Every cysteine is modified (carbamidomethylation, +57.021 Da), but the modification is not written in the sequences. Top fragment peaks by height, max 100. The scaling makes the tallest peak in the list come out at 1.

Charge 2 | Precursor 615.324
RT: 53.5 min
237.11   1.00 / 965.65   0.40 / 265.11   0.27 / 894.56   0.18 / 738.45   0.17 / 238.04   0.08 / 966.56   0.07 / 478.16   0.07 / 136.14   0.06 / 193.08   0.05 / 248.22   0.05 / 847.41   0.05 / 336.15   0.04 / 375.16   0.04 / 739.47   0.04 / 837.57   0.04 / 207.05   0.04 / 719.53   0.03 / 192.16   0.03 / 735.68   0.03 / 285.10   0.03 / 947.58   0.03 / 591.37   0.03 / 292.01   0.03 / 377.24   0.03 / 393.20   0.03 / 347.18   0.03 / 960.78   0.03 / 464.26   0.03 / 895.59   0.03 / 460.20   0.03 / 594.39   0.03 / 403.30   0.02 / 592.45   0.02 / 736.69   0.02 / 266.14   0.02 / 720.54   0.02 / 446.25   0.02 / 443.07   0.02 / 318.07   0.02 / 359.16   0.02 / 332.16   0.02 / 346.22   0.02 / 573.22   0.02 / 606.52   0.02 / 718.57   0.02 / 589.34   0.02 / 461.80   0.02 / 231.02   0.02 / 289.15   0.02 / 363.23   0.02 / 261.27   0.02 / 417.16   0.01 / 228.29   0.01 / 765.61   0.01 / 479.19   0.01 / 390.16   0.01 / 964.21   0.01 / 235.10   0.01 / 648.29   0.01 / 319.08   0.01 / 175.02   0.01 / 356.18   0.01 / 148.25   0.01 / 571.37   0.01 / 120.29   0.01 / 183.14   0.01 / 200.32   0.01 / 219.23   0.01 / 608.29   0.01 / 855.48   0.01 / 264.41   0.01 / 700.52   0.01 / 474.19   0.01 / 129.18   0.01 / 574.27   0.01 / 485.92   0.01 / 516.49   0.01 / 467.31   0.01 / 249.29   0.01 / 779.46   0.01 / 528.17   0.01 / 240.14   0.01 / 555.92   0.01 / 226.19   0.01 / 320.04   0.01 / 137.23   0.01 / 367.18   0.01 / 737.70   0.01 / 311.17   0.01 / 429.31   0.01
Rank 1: TYAGVFITETK [0.99]
Mods: none | Calculated mass: 1228.6340 Da | Intensity explained: 67% | Cleavages seen: 8 of 10 | Order not shown by the fragments: T1-Y2, T10-K11
Labelled peaks:
y2 248.22
y3 377.24
y4 478.16
y5 591.37
y6 738.45
y7 837.57
y8 894.56
y9 965.65
b2 265.11
b3 336.15
b4 393.20
y4-18 460.20
y9-18 947.58
b4-18 375.16
a2 237.11
a5 464.26
Imm-Y 136.14
y4 iso1 479.19
y6 iso1 739.47
y8 iso1 895.59
y9 iso1 966.56

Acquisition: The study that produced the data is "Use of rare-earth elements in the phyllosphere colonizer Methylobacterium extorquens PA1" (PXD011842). In terms of species, the sample is from Methylorubrum extorquens PA1. Sample details: strain: PA1; material: bacterial cells. The digest was prepared with trypsin. Mass spectrometer: Orbitrap Fusion. Fragmentation method: HCD. Fragments were measured at unit resolution, so match them within 0.5 m/z.